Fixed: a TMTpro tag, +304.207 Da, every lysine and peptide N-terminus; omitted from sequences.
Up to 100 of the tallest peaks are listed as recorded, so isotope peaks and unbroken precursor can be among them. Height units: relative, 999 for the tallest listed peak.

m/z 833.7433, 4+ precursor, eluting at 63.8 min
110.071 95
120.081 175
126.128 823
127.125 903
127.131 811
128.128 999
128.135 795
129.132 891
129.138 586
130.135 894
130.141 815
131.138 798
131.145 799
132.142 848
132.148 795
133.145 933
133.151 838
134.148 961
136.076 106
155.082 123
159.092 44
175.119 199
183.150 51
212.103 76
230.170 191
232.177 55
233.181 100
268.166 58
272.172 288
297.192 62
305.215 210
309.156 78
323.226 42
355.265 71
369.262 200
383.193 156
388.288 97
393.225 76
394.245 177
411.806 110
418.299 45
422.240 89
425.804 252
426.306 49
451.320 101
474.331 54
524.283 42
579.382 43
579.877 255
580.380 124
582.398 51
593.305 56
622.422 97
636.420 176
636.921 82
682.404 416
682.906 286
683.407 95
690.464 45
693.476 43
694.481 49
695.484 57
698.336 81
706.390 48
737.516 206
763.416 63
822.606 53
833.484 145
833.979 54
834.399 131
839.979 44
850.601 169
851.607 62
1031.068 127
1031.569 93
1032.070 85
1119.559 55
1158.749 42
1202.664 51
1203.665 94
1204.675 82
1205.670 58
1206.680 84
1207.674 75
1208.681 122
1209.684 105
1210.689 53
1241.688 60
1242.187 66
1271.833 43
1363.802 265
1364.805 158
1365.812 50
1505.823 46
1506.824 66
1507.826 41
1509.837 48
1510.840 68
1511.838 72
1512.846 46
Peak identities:
  120.081 immonium F
  126.128 tag reporter
  127.125 tag reporter
  127.131 tag reporter
  128.128 tag reporter
  128.135 tag reporter
  129.132 tag reporter
  129.138 tag reporter
  130.135 tag reporter
  130.141 tag reporter
  131.138 tag reporter
  131.145 tag reporter
  132.142 tag reporter
  132.148 tag reporter
  133.145 tag reporter
  133.151 tag reporter
  134.148 tag reporter
  155.082 internal PG
  175.119 y1
  212.103 internal PGG
  268.166 internal GIP
  305.215 cleaved tag
  309.156 internal PPGG
  369.262 b1 2+
  383.193 internal PGID
  393.225 y3
  422.240 internal PPGGI
  425.804 b2 2+
  426.306 b2 2+ 13C
  474.331 b3 2+
  579.877 b6 2+
  580.380 b6 2+ 13C
  593.305 y5
  636.420 b7 2+
  636.921 b7 2+ 13C
  682.404 y9 2+
  682.906 y9 2+ 13C
  683.407 y9 2+ 13C2
  706.390 y6
  737.516 b1
  822.606 a2
  839.979 y12 2+
  850.601 b2
  851.607 b2 13C
  1031.068 y16 2+
  1031.569 y16 2+ 13C
  1032.070 y16 2+ 13C2
  1158.749 b6
  1241.688 y21 2+
  1242.187 y21 2+ 13C
  1271.833 b7
  1363.802 y9
  1364.805 y9 13C
  1365.812 y9 13C2
Peptide: KLPPGGIPGIDLSDPKQLAEFAR (99%)
Modified residues: only the fixed ones; Molecular formula: C134[13C]21H254N32[15N]6O41; Calculated mass: 3330.9485 Da; Precursor mass error: -1.3 ppm; Explained intensity: 83%; Backbone bonds with an ion: 11 of 22; Precursor neutral mass: 3330.944 Da

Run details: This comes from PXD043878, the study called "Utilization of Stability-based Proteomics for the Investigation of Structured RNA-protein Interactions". The sample is from Homo sapiens. Recorded for this sample: strain: LNCaP; material: nuclear lysate. The sample was digested using trypsin. For these measurements the instrument was Orbitrap Exploris 480 and fragmentation was done by HCD.